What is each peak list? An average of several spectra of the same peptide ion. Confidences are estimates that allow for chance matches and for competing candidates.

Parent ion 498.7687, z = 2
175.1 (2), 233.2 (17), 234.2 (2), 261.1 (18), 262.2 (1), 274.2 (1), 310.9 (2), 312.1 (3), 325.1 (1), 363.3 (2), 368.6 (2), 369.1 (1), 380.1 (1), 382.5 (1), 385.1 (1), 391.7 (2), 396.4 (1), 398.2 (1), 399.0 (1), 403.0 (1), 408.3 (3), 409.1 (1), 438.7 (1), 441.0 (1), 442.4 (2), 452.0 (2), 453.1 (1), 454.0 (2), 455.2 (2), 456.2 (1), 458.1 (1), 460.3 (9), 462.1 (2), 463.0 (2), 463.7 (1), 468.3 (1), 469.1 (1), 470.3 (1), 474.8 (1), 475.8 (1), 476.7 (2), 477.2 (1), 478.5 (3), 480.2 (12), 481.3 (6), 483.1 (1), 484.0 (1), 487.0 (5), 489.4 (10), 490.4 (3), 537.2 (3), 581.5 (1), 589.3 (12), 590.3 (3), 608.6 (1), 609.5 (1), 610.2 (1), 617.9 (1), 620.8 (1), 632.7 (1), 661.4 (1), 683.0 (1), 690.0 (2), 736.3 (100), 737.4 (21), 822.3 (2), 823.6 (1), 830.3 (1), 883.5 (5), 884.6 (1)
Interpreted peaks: {"175.1": "y1", "460.3": "y3", "589.3": "y4", "736.3": "y5", "883.5": "y6", "261.1": "b2", "408.3": "b3", "537.2": "b4", "822.3": "b6", "233.2": "a2", "489.4": "precursor-18(2+)", "409.1": "b3+i", "590.3": "y4+i", "737.4": "y5+i", "884.6": "y6+i"}
Match: IFFEWVR [99%]
Mods: none
Calculated mass: 995.5229 Da
Matched intensity: 68%
Backbone bonds with an ion: 5 of 6
From protein: Myosin-52 (myo52, O94477)
Organism: Schizosaccharomyces pombe

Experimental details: The sample derives from Schizosaccharomyces pombe. Fragmentation was carried out by CID. Fragments were measured at unit resolution, so match them within 0.5 m/z.